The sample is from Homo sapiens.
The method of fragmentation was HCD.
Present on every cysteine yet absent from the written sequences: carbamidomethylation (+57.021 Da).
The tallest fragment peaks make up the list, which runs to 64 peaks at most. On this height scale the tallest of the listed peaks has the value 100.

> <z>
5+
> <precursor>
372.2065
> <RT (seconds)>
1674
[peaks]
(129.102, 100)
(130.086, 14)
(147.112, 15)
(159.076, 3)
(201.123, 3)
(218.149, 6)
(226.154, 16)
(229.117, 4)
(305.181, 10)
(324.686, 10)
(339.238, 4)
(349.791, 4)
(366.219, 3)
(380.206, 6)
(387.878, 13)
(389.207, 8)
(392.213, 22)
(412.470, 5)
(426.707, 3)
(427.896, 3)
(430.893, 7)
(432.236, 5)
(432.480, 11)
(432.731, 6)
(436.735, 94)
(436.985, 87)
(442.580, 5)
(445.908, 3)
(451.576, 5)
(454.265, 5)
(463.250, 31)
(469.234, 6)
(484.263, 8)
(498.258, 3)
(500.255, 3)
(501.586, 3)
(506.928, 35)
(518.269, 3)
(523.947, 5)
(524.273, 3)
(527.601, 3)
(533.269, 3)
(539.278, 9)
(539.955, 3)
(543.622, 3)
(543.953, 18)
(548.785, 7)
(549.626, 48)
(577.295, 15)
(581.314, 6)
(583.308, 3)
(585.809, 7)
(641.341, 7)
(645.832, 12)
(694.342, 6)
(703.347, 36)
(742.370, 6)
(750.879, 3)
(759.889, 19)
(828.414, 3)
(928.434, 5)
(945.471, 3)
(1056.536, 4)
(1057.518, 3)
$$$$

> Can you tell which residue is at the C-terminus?
Lysine (K).

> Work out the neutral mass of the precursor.
1855.996 Da, the result of (m/z minus 1.00728) times 5.

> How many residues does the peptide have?
The peptide has 17 residues.

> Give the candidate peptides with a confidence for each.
{"LPKLDELRDEGKASSAK": "99%"}

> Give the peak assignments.
| m/z | ion |
|---|---|
| 129.102 | y1-H2O |
| 549.626 | y15+++ |
| 703.347 | y13++ |
| 506.928 | y14+++ |
| 463.250 | y5 |
| 392.213 | y4 |
| 759.889 | y14++ |
| 147.112 | y1 |
| 130.086 | y1-NH3 |
| 387.878 | y11+++ |
| 645.832 | y12++ |
| 324.686 | y7++ |
| 305.181 | y3 |
| 389.207 | y8++ |
| 430.893 | y12+++ |
| 581.314 | y11++ |
| 380.206 | y8-H2O++ |
| 469.234 | y13+++ |
| 218.149 | y2 |
| 694.342 | y13-H2O++ |
| 454.265 | PKLD internal |
| 339.238 | b3 |
| 750.879 | y14-H2O++ |
| 583.308 | PKLDE internal |
| 201.123 | y2-NH3 |

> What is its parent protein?
Albumin (ALB, P02768), residues 203 to 219.

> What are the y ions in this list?
y1, y2, y3, y4, y5, y7, y8, y11, y12, y13, y14 and y15.

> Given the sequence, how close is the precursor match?
theoretical_mz=372.2073; error=-2.3 ppm.

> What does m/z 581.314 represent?
The ion at m/z 581.314 is y11++, corresponding to the last 11 residues (LRDEGKASSAK), charge 2+.